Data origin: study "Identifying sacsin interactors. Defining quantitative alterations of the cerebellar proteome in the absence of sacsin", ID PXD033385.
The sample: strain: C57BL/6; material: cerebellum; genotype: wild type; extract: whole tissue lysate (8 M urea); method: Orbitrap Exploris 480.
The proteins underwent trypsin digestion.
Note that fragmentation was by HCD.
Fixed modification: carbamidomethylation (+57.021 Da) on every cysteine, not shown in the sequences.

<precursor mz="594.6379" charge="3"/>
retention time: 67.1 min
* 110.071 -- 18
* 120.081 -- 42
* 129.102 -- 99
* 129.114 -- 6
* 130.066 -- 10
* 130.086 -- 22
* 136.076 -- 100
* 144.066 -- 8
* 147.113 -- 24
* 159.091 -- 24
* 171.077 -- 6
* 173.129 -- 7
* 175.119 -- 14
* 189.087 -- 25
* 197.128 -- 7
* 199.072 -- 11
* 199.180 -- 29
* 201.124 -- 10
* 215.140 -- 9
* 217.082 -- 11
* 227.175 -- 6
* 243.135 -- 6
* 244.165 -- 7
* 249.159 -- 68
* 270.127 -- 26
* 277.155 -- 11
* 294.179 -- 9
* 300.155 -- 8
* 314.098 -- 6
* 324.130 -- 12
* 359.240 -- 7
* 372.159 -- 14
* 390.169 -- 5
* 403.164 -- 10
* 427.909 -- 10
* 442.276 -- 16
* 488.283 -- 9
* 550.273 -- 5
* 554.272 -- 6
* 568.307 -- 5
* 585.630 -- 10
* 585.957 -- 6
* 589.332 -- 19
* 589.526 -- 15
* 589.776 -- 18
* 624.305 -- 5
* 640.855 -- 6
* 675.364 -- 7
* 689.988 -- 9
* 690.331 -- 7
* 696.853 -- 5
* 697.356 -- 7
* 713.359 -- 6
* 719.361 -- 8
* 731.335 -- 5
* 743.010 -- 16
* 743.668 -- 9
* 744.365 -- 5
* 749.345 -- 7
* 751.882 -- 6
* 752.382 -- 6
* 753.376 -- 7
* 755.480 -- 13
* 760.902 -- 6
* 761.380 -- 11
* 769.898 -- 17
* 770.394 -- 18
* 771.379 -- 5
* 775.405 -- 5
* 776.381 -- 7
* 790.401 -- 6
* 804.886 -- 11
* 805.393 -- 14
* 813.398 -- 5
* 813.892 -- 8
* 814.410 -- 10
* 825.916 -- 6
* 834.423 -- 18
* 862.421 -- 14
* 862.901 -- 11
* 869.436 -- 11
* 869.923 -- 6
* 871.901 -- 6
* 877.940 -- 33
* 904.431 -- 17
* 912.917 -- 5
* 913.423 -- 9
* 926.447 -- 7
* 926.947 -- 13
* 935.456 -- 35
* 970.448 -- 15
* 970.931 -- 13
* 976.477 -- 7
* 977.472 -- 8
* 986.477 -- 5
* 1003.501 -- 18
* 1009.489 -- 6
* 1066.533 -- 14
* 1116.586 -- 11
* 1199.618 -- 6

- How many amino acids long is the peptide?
  14 residues long.

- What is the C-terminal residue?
  K, lysine.

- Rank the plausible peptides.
  YIELM(+15.99)IVNDHLMFK 0.99

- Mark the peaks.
  110.071 imm(H), 120.081 imm(F), 129.102 y1-H2O, 130.086 y1-NH3, 136.076 imm(Y), 147.113 y1, 249.159 a2, 277.155 b2, 294.179 y2, 372.159 int. ELM(+15.99)-H2O, 390.169 int. ELM(+15.99), 675.364 y5, 744.365 y12-H2O²⁺, 753.376 y12²⁺, 761.380 b6-H2O, 790.401 y6, 904.431 y7, 986.477 y8-NH3, 1003.501 y8, 1116.586 y9, 1199.618 y10-CH4SO

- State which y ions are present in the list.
  y1, y2, y5, y6, y7, y8, y9 and y12.

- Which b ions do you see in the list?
  b2.

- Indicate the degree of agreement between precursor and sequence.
  Expected m/z 594.6370; deviation +1.5 ppm.

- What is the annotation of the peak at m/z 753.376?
  Identity of m/z 753.376: y12²⁺ - the last 12 residues (ELMIVNDHLMFK), charge 2+.